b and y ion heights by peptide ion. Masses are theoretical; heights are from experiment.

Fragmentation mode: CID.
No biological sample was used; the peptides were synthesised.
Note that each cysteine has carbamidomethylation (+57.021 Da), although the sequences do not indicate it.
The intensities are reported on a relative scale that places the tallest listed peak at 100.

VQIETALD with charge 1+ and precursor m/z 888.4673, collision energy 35
419.214 1 y4+
470.261 5 b4+
548.256 3 y5+
571.309 5 b5+
642.346 55 b6+
661.340 7 y6+
755.430 100 b7+

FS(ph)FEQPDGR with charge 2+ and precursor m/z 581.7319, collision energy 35
175.119 1 y1+
232.140 20 y2+
315.074 4 b2+
347.167 3 y3+
424.698 2 y7++
444.220 100 y4+
462.142 2 b3+
572.279 54 y5+
591.185 5 b4+
701.321 11 y6+
719.244 26 b5+
848.390 9 y7+
931.323 6 b7+
1015.388 2 y8+

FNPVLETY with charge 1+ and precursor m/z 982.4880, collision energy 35
359.171 1 b3+
458.240 11 b4+
525.255 3 y4+
571.324 27 b5+
700.366 75 b6+
721.377 100 y6+
801.414 91 b7+
835.420 1 y7+

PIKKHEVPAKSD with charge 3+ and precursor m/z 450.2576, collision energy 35
211.144 8 b2+
302.700 11 b5++
308.669 24 y6++
339.239 8 b3+
349.172 12 y3+
367.221 60 b6++
373.190 62 y7++
420.209 4 y4+
441.719 38 y8++
467.334 8 b4+
505.767 11 y9++
517.262 9 y5+
569.814 79 y10++
604.393 4 b5+
608.364 2 b11++
616.330 100 y6+
626.356 39 y11++
733.436 9 b6+
745.373 4 y7+
882.432 4 y8+

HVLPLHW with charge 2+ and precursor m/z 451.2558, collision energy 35
205.097 61 y1+
224.139 2 b4++
237.135 62 b2+
276.650 20 y4++
280.681 3 b5++
333.192 6 y5++
342.156 28 y2+
349.211 100 b6++
350.219 55 b3+
382.726 12 y6++
552.293 30 y4+
560.355 66 b5+
665.377 76 y5+
697.414 44 b6+
764.445 10 y6+

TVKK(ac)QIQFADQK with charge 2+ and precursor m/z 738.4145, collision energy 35
275.171 24 y2+
329.218 3 b3+
390.198 10 y3+
461.235 11 y4+
499.324 21 b4+
543.819 1 b9++
574.309 4 y9++
601.332 2 b10++
608.304 29 y5+
627.382 10 b5+
638.356 99 y10++
665.362 3 b11++
687.891 5 y11++
849.446 25 y7+
868.525 14 b7+
977.505 35 y8+
1015.594 12 b8+
1086.631 15 b9+
1147.611 52 y9+
1201.658 100 b10+
1275.706 11 y10+
1329.716 7 b11+

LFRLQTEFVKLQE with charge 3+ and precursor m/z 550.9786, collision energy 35
259.153 5 y4++
261.160 5 b2+
276.119 5 y2+
308.687 3 y5++
329.705 6 b5++
380.229 11 b6++
382.221 20 y6++
389.203 6 y3+
417.261 5 b3+
444.751 38 b7++
446.742 3 y7++
497.266 17 y8++
517.298 30 y4+
518.285 33 b8++
530.345 24 b4+
561.295 2 y9++
567.819 8 b9++
616.366 45 y5+
617.838 17 y10++
631.866 5 b10++
658.404 24 b5+
688.408 17 b11++
695.888 29 y11++
752.438 100 b12++
759.451 18 b6+
763.435 83 y6+
769.422 36 y12++
888.494 20 b7+
892.477 8 y7+
993.525 5 y8+
1035.562 3 b8+
1134.631 6 b9+

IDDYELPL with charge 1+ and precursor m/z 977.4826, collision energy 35
342.239 2 y3+
344.145 2 b3+
471.281 2 y4+
507.209 1 b4+
634.345 5 y5+
636.251 50 b5+
749.372 100 y6+
846.388 9 b7+
864.399 4 y7+

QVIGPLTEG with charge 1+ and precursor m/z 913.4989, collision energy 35
306.130 3 y3+
341.218 2 b3+
398.240 2 b4+
495.293 1 b5+
516.266 36 y5+
573.288 85 y6+
608.377 12 b6+
686.372 100 y7+
709.424 18 b7+
785.440 2 y8+
838.467 46 b8+

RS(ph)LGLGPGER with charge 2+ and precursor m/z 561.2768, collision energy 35
175.119 32 y1+
258.132 2 y5++
304.162 7 y2+
324.107 50 b2+
332.663 2 b6++
343.185 3 y7++
361.183 6 y3+
381.189 2 b7++
399.727 3 y8++
409.700 4 b8++
437.191 5 b3+
458.236 57 y4+
474.221 7 b9++
483.226 8 y9++
494.212 21 b4+
515.257 100 y5+
607.296 55 b5+
628.341 24 y6+
664.318 33 b6+
685.363 50 y7+
761.371 1 b7+
798.447 74 y8+
818.392 5 b8+
947.435 41 b9+
965.445 16 y9+

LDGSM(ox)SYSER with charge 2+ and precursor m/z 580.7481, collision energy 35
175.119 5 y1+
229.118 28 b2+
286.140 7 b3+
304.162 9 y2+
373.172 7 b4+
391.194 60 y3+
394.666 12 y6++
438.182 9 y7++
466.693 36 y8++
520.207 12 b5+
524.206 24 y9++
554.257 43 y4+
607.239 3 b6+
641.289 89 y5+
770.303 12 b7+
788.324 49 y6+
857.335 2 b8+
875.356 18 y7+
932.378 100 y8+
986.377 5 b9+
1047.405 21 y9+

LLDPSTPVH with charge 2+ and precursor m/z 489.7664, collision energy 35
156.077 2 y1+
227.175 38 b2+
270.642 2 y5++
319.169 7 y6++
342.202 61 b3+
352.198 6 y3+
376.682 33 y7++
433.224 8 y8++
439.255 2 b4+
453.246 4 y4+
526.287 1 b5+
540.278 3 y5+
627.335 4 b6+
637.330 80 y6+
752.357 100 y7+
823.456 2 b8+
865.441 3 y8+

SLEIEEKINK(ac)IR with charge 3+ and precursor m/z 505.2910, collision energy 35
201.123 10 b2+
288.203 1 y2+
330.166 6 b3+
407.269 1 y6++
415.219 2 b7++
443.250 3 b4+
458.309 2 y3+
471.761 6 b8++
536.311 18 y8++
572.352 5 y4+
592.854 35 y9++
613.835 2 b10++
657.375 100 y10++
713.917 1 y11++
829.430 1 b7+